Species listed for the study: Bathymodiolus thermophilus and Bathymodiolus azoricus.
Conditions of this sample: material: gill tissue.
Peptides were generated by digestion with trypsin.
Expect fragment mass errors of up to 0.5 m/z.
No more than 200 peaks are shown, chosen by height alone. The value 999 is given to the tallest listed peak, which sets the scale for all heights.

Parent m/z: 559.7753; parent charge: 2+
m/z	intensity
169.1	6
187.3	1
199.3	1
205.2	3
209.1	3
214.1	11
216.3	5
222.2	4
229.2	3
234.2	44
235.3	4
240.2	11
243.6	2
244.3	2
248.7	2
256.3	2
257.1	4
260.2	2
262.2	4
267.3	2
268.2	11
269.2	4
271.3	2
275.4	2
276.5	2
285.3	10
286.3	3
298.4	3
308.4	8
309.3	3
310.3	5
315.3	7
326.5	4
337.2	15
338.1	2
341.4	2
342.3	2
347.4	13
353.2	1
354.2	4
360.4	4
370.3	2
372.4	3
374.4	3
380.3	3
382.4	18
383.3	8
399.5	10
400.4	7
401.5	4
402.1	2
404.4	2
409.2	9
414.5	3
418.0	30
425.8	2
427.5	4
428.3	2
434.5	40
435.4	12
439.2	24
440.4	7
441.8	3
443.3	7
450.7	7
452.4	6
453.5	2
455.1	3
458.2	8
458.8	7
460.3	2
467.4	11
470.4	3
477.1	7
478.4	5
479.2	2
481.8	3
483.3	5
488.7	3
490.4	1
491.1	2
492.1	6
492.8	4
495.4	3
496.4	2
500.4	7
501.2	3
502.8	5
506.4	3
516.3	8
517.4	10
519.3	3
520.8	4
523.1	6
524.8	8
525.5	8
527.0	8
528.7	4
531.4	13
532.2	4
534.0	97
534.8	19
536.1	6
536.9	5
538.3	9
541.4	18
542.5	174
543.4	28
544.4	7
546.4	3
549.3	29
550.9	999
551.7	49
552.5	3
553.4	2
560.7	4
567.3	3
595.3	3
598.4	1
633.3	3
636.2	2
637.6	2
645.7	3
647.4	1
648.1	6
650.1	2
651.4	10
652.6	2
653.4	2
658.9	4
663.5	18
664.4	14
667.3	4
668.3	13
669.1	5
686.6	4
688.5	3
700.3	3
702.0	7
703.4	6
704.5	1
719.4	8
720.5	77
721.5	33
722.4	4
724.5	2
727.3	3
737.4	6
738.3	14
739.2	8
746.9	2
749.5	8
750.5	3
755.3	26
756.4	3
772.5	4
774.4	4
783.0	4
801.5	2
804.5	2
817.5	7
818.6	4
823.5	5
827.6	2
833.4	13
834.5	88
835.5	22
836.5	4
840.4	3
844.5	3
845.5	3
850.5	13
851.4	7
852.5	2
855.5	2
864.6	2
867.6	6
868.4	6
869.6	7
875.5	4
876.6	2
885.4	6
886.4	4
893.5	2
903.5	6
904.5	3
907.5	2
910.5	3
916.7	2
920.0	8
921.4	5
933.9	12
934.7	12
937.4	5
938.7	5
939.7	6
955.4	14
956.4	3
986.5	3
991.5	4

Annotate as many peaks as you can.
234.2 y2 +SK | 434.5 y4 +SL | 549.3 y5 +D | 720.5 y7 +GN | 834.5 y8 +N | 418.0 y8++ | 439.2 b5-NH3 | 755.3 b8-NH3 | 542.5 a6 | 550.9 parent-H2O++ | 435.4 y4 isotope | 440.4 b5-NH3 isotope | 721.5 y7 isotope | 756.4 b8-NH3 isotope | 835.5 y8 isotope

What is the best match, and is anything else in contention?
1) QGVNGNDSLSK (very high)

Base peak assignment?
m/z 550.9 represents parent-H2O++, namely the whole peptide after loss of water.

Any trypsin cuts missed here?
Zero.

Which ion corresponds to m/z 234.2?
The peak at m/z 234.2 belongs to y2, i.e. the last 2 residues (SK), charge 1+.

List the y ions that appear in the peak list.
y2, y4, y5, y7 and y8.